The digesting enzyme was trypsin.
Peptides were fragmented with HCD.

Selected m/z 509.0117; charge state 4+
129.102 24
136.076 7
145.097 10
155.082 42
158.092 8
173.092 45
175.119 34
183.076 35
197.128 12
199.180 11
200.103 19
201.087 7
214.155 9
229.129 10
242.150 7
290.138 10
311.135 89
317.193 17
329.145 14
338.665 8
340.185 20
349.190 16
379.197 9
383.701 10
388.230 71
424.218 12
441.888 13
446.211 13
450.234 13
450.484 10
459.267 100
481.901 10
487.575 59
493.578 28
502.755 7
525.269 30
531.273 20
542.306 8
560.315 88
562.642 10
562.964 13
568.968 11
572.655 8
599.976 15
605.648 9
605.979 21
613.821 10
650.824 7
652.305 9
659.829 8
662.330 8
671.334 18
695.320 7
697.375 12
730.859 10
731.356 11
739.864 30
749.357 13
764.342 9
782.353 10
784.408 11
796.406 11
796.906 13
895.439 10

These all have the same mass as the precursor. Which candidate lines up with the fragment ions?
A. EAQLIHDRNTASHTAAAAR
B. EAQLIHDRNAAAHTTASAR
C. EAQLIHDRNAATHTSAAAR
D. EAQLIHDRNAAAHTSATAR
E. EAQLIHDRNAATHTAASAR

A, i.e. EAQLIHDRNTASHTAAAAR. Ion types: b and y; matched: 17 for A, 10 for B, 12 for C, 10 for D and 10 for E.

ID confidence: almost certain
Peak annotations: 175.119 (y(1)), 317.193 (y(3)), 388.230 (y(4)), 459.267 (y(5)), 560.315 (y(6)), 697.375 (y(7)), 349.190 (y(7)²⁺), 784.408 (y(8)), 613.821 (y(12)²⁺), 671.334 (y(13)²⁺), 739.864 (y(14)²⁺), 493.578 (y(14)³⁺), 796.406 (y(15)²⁺), 531.273 (y(15)³⁺), 568.968 (y(16)³⁺), 201.087 (b(2)), 329.145 (b(3)), 158.092 (y(1)-NH3), 229.129 (y(2)-NH3), 542.306 (y(6)-H2O), 340.185 (y(7)-H2O²⁺), 383.701 (y(8)-H2O²⁺), 662.330 (y(13)-H2O²⁺), 730.859 (y(14)-H2O²⁺), 731.356 (y(14)-NH3²⁺), 183.076 (b(2)-H2O), 311.135 (b(3)-H2O), 424.218 (b(4)-H2O), 659.829 (b(12)-H2O²⁺), 173.092 (a(2)), 200.103 (int. AQ), 214.155 (int. QL-CO), 242.150 (int. QL), 796.906 (y(15)²⁺ isotope)